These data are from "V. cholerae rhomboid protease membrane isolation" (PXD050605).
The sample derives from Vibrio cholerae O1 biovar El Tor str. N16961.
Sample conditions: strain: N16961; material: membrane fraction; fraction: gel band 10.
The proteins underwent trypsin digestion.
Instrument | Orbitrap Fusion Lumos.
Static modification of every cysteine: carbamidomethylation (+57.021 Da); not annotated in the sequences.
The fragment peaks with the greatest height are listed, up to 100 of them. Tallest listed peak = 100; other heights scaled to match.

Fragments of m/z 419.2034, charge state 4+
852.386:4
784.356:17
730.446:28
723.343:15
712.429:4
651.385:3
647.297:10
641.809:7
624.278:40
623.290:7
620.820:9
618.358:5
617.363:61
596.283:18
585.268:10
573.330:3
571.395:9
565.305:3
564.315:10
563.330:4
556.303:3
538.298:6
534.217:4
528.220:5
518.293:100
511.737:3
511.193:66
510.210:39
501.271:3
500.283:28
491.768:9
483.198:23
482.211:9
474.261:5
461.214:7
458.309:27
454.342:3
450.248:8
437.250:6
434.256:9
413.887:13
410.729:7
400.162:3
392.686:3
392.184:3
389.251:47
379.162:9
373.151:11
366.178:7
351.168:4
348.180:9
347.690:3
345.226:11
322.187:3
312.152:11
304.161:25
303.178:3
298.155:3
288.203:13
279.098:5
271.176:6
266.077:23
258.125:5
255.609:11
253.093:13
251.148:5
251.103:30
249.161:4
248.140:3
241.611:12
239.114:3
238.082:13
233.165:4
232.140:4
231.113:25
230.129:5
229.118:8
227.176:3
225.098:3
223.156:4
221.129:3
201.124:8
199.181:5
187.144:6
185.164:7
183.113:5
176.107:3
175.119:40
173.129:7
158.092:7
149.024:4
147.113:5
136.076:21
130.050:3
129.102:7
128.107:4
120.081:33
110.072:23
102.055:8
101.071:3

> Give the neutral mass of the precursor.
Using (m/z − 1.00728) × 4, the mass is 1672.784 Da.

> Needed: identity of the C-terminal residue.
It is arginine (R).

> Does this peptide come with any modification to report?
No, nothing to report.

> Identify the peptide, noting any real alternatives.
LDYLFTHHLDDER (99%)

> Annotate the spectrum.
102.06 [immonium E], 110.07 [immonium H], 120.08 [immonium F], 136.08 [immonium Y], 158.09 [y(1)-NH3], 175.12 [y(1)], 201.12 [a(2)], 229.12 [b(2)], 304.16 [y(2)], 366.18 [int. HLD], 392.18 [b(3)], 392.69 [y(6)^2+], 461.21 [y(7)^2+], 511.74 [y(8)^2+], 534.22 [y(4)], 585.27 [y(9)^2+], 641.81 [y(10)^2+], 647.30 [y(5)], 723.34 [y(11)^2+], 784.36 [y(6)]
Apparently also in the isolation window: QFDHLVETLR (3+), giving 288.20 [y(2)], 389.25 [y(3)], 518.29 [y(4)], 528.22 [b(4)], 617.36 [y(5)], 730.45 [y(6)]